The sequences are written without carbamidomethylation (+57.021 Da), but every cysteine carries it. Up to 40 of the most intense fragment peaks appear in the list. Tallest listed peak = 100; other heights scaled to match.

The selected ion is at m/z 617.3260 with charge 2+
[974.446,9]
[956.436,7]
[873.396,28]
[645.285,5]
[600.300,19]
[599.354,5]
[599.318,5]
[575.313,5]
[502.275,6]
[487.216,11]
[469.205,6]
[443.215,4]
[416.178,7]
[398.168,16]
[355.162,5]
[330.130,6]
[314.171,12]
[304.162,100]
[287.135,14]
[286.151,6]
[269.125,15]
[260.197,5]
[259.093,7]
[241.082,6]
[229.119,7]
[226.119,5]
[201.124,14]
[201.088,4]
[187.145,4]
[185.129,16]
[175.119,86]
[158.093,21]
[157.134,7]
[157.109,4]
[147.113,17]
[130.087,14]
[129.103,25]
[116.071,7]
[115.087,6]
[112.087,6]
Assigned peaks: none
Call: unassigned
Measured neutral mass: 1232.637 Da

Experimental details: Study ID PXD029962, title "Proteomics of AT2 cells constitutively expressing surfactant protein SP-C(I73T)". Taxonomy: Mus musculus. Recorded for this sample: strain: C57BL/6J; material: isolated lung alveolar type 2 cells; genotype: Sftpc I73T knock-in (I73T/CreERT). The peptides come from proteins digested with trypsin. The peptide ions were fragmented by HCD; the mass spectrometer was Q Exactive HF.